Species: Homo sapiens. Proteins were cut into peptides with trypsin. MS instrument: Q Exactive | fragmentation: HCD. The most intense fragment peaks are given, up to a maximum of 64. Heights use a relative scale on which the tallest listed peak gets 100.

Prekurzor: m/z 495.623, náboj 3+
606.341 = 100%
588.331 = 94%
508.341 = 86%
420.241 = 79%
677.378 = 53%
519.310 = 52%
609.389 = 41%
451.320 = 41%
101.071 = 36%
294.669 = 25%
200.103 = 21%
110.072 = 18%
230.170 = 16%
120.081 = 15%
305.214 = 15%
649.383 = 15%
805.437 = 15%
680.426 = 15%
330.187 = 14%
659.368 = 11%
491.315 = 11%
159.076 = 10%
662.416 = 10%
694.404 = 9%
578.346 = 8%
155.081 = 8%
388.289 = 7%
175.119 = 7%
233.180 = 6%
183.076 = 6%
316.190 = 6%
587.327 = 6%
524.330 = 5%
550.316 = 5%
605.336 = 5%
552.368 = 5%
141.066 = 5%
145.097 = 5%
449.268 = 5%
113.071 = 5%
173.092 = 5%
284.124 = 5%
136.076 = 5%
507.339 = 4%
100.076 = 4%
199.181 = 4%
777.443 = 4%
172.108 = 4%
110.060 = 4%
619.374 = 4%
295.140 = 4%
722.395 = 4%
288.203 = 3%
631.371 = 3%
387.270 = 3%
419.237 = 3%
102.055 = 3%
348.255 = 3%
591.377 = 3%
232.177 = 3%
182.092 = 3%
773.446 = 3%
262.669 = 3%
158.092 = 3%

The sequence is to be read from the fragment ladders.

Precursor (3+) at m/z 495.623: neutral mass 1483.847 Da.

y ladder, starting at 19.018 for water plus a proton, read from the C-terminus:
y1 451.320: +432.302 = K(+304.21)
y2 508.341: +57.021 = G
y3 609.389: +101.048 = T
y4 680.426: +71.037 = A
Beyond the last y ion, up to the whole peptide (MH+): 804.43 = unidentified residues

Starting from a proton (1.007), the b series reads from the N-terminus:
b1 420.241: +419.234 = D with the terminal +304.21
b2 519.310: +99.069 = V
b3 606.341: +87.031 = S
b4 677.378: +71.037 = A
b5 805.437: +128.059 = Q

Result: (tmtpro)-DVSAQATGK(tmtpro), 1483.849 Da (calculated).

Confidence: 0.99
Fragment annotation: {"Imm-Q": 101.071, "int(SA-H2O)": 141.066, "int(AT-CO)": 145.097, "int(AT-H2O)": 155.081, "int(SA)": 159.076, "int(AQ-CO)": 172.108, "int(AT)": 173.092, "int(AQ)": 200.103, "whole tag": 305.214, "b1": 420.241, "y1": 451.320, "a2": 491.315, "y2": 508.341, "b2": 519.310, "a3": 578.346, "b3-H2O": 588.331, "y3-H2O": 591.377, "b3": 606.341, "y3": 609.389, "a4": 649.383, "b4-H2O": 659.368, "y4-H2O": 662.416, "b4": 677.378, "y4": 680.426, "a5": 777.443, "b5": 805.437}